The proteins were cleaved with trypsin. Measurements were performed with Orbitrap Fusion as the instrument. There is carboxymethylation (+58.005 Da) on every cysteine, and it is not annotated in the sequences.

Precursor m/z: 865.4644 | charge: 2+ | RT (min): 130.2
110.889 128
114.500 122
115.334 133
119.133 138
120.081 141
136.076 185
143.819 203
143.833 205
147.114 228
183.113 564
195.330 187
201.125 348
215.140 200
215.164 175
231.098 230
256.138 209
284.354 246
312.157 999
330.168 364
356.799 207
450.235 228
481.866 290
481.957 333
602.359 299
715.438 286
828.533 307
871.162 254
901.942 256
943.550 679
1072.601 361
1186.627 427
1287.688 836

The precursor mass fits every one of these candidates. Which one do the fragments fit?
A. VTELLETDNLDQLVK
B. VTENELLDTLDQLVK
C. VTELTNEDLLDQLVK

(C)
b and y ions that find a matching peak: 6 for A, 5 for B and 10 for C.

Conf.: confident
Explained peaks: y1 = 147.114, b2-18 = 183.113, b2 = 201.125, internal-LT = 215.140, internal-TE = 231.098, b3-18 = 312.157, b3 = 330.168, y5 = 602.359, y6 = 715.438, y7 = 828.533, y8 = 943.550, y9 = 1072.601, y10 = 1186.627, y11 = 1287.688